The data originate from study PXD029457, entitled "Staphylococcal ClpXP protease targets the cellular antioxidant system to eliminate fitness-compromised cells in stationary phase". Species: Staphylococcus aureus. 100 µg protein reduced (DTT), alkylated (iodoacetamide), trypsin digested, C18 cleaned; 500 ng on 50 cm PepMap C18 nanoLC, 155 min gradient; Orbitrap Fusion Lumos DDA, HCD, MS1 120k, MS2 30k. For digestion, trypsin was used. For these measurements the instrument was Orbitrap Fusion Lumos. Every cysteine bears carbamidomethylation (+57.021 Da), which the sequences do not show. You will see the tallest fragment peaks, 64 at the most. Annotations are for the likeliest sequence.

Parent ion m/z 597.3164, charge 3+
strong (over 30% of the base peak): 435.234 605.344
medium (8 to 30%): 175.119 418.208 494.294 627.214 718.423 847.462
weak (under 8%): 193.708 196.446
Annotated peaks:
175.119	y_1
435.234	y_3
605.344	y_5
718.423	y_6
847.462	y_7
418.208	y_3-NH3
Assignment: TTNAEAILEELGLPYR, strong
Mods: none
Elemental formula: C79H128N20O27
Monoisotopic mass: 1788.9258 Da
Mass error: +0.9 ppm
Explained intensity: 84%
Backbone bonds with an ion: 5 of 15
From protein: Serine--tRNA ligase (serS, P61083)
Residues: 303-318
Observed mass: 1788.927 Da
Order not fixed by the main ion series: T1-E9, G12-L13, P14-Y15